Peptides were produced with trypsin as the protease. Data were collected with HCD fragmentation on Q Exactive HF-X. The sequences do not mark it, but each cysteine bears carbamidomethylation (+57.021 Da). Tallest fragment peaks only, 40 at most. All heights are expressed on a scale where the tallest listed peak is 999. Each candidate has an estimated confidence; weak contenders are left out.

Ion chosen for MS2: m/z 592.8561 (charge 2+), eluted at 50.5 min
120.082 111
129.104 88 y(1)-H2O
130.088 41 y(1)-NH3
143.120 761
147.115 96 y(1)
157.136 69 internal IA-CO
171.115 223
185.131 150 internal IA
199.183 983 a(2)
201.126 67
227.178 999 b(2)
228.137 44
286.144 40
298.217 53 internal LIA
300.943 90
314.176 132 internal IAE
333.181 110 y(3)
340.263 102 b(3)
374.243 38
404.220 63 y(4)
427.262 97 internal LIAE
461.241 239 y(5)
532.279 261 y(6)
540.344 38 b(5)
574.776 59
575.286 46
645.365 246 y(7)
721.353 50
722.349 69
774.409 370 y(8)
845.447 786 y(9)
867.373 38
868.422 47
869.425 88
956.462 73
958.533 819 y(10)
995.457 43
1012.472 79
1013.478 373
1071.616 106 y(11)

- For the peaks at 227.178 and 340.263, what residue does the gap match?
  The gap equals 113.085 and corresponds to leucine or isoleucine (L/I), which has a residue mass of 113.084.

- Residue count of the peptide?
  12 amino acid residues.

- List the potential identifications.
  ILIAEIAGAGEK 99%

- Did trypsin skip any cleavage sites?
  None.

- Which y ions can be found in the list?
  y1, y3, y4, y5, y6, y7, y8, y9, y10 and y11.

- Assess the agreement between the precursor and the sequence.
  That is an error of +13.8 ppm, since the calculated m/z is 592.8479.